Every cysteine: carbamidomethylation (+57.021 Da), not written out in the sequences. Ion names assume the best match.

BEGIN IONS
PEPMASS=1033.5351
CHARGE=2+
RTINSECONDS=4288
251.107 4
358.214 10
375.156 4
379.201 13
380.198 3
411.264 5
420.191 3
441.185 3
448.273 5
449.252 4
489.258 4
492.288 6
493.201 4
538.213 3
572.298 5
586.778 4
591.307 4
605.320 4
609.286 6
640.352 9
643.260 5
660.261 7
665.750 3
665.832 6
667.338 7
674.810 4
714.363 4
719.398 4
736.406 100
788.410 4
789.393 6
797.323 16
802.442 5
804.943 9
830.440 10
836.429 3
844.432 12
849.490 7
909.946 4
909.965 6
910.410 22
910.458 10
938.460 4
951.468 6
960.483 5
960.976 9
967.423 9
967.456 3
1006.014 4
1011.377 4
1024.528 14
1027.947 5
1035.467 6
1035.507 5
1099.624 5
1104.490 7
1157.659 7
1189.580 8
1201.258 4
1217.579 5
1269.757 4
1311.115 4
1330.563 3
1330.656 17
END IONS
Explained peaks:
379.20,y3
492.29,y4
736.41,y6
849.49,y7
1099.62,y9
1269.76,y11
804.94,y14(2+)
660.26,b7
797.32,b8
910.41,b9
967.42,b10
1104.49,b11
1217.58,b12
609.29,b12(2+)
1330.66,b13
665.83,b13(2+)
714.36,b14(2+)
844.43,b16(2+)
909.95,b17(2+)
960.48,b18(2+)
951.47,b18-H2O(2+)
1189.58,a12
1024.53,p-H2O(2+)
358.21,internal IPF
960.98,b18(2+) M+1
Top hit: GPSSEAMHLGHLIPFIMTK
Confidence in the match: 0.99
Chemical formula: C93H148N24O25S2 | Monoisotopic mass: 2065.0489 Da | Precursor mass error: +3.3 ppm | Bond coverage: 13 of 18 | Observed mass: 2065.056 Da

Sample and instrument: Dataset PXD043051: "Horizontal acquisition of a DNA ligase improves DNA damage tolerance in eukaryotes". The sample derives from Adineta vaga. Protease used: trypsin. Tandem mass spectra were obtained on timsTOF Pro.